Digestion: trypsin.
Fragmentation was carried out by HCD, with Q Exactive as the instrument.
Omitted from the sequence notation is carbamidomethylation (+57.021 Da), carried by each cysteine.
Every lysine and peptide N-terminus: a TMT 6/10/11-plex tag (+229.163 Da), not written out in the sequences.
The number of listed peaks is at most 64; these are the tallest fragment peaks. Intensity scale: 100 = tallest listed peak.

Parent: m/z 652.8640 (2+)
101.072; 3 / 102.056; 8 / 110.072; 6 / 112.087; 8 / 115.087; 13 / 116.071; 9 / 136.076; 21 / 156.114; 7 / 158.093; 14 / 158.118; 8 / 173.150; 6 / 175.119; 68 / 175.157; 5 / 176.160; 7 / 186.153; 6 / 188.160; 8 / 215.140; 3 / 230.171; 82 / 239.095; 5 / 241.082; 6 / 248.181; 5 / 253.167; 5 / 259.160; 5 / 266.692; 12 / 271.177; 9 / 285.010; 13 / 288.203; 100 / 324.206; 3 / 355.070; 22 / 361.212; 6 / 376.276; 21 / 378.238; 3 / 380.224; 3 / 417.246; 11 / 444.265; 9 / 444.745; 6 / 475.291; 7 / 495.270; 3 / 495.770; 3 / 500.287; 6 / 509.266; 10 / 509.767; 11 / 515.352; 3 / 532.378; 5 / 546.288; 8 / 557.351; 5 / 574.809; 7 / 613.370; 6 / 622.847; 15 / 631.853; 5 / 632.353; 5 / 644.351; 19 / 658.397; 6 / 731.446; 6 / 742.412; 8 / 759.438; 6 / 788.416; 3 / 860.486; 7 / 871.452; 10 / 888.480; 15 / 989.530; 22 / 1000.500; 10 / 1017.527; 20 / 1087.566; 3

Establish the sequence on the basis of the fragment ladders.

Precursor at m/z 652.8640 and 2+, hence neutral mass 1303.713 Da.

y series, C-terminal end first, starting from the mass of water plus a proton (19.018):
y1 175.119: +156.101 = R
y2 288.203: +113.084 = L/I
y3 417.246: +129.043 = E
y4 546.288: +129.042 = E
y6 788.416: +242.128 = a gap that fits E + L/I (order open)
Mass difference, last y ion to MH+: 516.30 = a gap that fits M + R, or T + W, after taking off the terminal +229.16 (order open)

b series, N-terminal residue first, counted from a proton (1.007):
b1 361.212: +360.205 = M with the terminal +229.16
b? 759.438: +398.226 = an open gap
b? 888.480: +129.042 = E
b? 1017.527: +129.047 = E
From the last b ion to the whole peptide (MH+, less water): 269.18 = a gap that fits L/I + R (order open)

The complement of y 788.416 lies 156.10 from b 361.212: R

These steps get as far as MR[242.128 Da]EELR, leaving the gaps open. Mass does not tell L from I, so L stands for either.

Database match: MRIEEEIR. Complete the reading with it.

242.128: IE, 242.127 by calculation
Calculated mass 1303.712 Da; observed 1303.713 Da.

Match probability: 0.99
Annotated peaks: y(1) (175.119); y(2) (288.203); y(3) (417.246); y(4) (546.288); y(6) (788.416); b(1) (361.212); b(4) (759.438); b(4)^2 (380.224); b(5) (888.480); b(5)^2 (444.745); b(6) (1017.527); b(6)^2 (509.266); y(1)-17 (158.093); y(2)-17 (271.177); b(2)-17 (500.287); b(3)-17 (613.370); b(4)-17 (742.412); b(5)-17 (871.452); b(6)-17 (1000.500); a(4) (731.446); a(5) (860.486); a(6) (989.530); precursor-17^2 (644.351); imm. E (102.056); imm. R-17 (112.087); whole tag (230.171); b(6)^2 iso1 (509.767)